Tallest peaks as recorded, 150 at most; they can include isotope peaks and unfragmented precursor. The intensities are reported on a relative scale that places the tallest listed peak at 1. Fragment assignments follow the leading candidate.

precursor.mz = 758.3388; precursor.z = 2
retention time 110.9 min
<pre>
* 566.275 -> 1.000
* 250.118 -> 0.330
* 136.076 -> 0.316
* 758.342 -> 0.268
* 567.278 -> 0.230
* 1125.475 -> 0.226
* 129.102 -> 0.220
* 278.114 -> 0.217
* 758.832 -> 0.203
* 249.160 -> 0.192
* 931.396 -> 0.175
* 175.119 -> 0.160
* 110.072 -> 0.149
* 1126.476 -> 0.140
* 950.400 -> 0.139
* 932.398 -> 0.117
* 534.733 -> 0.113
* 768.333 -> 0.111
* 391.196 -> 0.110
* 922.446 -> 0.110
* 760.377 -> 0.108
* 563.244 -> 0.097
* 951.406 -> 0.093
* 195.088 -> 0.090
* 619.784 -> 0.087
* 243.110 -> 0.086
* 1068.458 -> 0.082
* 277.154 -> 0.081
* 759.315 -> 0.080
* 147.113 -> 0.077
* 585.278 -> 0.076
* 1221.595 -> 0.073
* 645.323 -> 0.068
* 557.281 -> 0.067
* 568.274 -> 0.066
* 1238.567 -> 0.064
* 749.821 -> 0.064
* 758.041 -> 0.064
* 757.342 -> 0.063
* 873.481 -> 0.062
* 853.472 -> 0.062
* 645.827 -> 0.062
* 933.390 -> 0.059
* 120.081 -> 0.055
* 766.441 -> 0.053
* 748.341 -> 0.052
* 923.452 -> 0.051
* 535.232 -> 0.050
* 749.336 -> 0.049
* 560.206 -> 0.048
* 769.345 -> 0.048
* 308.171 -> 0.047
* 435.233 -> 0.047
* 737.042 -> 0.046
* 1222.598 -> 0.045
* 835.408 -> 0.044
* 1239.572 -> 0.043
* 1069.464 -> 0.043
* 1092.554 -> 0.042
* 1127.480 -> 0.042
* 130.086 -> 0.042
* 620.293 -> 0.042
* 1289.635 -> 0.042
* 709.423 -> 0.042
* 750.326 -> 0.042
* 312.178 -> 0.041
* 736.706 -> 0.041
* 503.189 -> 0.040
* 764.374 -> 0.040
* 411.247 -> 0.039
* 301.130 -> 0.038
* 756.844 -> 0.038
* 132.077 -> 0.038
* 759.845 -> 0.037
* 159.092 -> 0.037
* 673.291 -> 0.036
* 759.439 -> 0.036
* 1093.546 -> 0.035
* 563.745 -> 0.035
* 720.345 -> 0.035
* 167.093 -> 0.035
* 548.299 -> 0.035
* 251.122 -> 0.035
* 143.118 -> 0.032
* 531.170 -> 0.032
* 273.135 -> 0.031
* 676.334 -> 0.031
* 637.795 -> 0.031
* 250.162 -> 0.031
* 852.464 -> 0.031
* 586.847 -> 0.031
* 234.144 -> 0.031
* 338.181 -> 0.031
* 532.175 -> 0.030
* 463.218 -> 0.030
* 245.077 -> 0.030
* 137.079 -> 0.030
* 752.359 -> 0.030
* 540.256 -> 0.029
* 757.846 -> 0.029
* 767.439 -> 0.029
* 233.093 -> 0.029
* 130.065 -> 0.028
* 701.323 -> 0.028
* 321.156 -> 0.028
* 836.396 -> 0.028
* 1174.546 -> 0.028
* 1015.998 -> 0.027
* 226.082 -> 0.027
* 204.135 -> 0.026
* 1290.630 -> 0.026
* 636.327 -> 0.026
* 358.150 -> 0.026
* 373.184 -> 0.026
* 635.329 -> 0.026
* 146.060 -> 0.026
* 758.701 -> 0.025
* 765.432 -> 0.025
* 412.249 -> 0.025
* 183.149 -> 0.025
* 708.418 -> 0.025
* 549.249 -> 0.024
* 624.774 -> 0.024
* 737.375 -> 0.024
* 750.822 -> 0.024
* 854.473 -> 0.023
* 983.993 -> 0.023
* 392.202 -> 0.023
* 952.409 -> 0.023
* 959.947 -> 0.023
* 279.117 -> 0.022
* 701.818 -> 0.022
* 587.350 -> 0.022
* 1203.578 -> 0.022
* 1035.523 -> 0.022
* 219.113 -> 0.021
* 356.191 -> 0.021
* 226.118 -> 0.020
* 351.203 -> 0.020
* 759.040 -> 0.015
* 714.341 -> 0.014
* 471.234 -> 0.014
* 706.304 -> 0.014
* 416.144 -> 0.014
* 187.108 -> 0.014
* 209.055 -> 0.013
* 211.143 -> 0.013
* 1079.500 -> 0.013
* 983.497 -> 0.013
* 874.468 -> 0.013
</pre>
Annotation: [(175.12, "y1"), (338.18, "y2"), (566.28, "y4"), (768.33, "y6"), (931.40, "y7"), (1068.46, "y8"), (534.73, "y8^2+"), (1125.48, "y9"), (563.24, "y9^2+"), (1238.57, "y10"), (619.78, "y10^2+"), (701.32, "y11^2+"), (278.11, "b2"), (391.20, "b3"), (585.28, "b5"), (748.34, "b6"), (950.40, "b8"), (321.16, "y2-NH3"), (549.25, "y4-NH3"), (373.18, "b3-H2O"), (250.12, "a2"), (557.28, "a5"), (720.35, "a6"), (749.82, "precursor-NH3^2+"), (758.34, "precursor^2+"), (167.09, "int(GH-CO)"), (195.09, "int(GH)"), (249.16, "int(YL-CO)"), (273.14, "int(HY-CO)"), (277.15, "int(YL)"), (301.13, "int(HY)"), (308.17, "int(LGH)"), (358.15, "int(GHY)"), (471.23, "int(YLGH)"), (503.19, "int(HYSD)"), (110.07, "H immonium"), (136.08, "Y immonium"), (137.08, "Y immonium isotope"), (250.16, "int(YL-CO) isotope"), (251.12, "a2 isotope"), (279.12, "b2 isotope"), (392.20, "b3 isotope"), (535.23, "y8^2+ isotope"), (563.75, "y9^2+ isotope"), (567.28, "y4 isotope"), (701.82, "y11^2+ isotope"), (750.33, "precursor-NH3^2+ isotope"), (750.82, "precursor-NH3^2+ 2nd isotope"), (932.40, "y7 isotope"), (951.41, "b8 isotope"), (952.41, "b8 2nd isotope"), (1069.46, "y8 isotope"), (1126.48, "y9 isotope"), (1127.48, "y9 2nd isotope"), (1239.57, "y10 isotope")]
Rank 1: NYLGHYSDPMYR, firm
Formula: C68H94N18O20S; Monoisotopic mass: 1514.6612 Da; Backbone bonds with an ion: 9 of 11; Source protein: Thrombospondin-1 (THBS1, P07996); Residues: 664-675; Protein's organism: Homo sapiens; Order not fixed by the main ion series: S7-D8, P9-M10

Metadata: The origin of the sample is Homo sapiens. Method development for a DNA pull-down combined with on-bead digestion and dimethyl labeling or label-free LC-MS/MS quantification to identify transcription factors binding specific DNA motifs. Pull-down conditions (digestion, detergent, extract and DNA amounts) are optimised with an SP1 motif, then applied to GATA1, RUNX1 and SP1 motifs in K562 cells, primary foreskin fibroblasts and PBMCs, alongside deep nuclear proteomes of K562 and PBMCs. Recorded for this sample: material: peripheral blood mononuclear cell nuclear extract; treatment: none (nuclear proteome); extract: nuclear extract, FASP digest; method: label-free, SAX fractionation; fraction: SAX pH 8. The experiment used HCD for fragmentation.